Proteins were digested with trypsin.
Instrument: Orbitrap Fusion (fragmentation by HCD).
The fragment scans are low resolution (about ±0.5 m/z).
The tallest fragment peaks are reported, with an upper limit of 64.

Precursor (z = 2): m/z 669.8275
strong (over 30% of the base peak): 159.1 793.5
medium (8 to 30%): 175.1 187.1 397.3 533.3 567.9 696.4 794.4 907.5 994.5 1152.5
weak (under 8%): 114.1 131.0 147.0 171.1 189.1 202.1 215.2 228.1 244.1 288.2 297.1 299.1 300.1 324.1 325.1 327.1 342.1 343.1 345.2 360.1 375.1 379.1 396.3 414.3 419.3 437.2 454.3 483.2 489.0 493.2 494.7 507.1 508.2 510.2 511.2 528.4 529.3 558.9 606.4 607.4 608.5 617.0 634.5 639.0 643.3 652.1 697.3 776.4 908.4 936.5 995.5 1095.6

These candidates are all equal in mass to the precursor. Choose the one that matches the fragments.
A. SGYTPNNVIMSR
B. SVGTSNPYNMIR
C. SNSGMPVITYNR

(B)
The b and y ions that match come to 2 for A, 16 for B and 2 for C.

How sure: 99%
Ion assignments:
159.1	a2
175.1	y1
187.1	b2
244.1	b3
288.2	y2
327.1	b4-H2O
345.2	b4
397.3	y6++
414.3	b5-H2O
419.3	y3
454.3	y7++
533.3	y4
567.9	y10-H2O++
643.3	b7
696.4	y5
697.3	y5 M+1
776.4	y6-NH3
793.5	y6
794.4	y6 M+1
907.5	y7
908.4	y7 M+1
994.5	y8
995.5	y8 M+1
1095.6	y9
1152.5	y10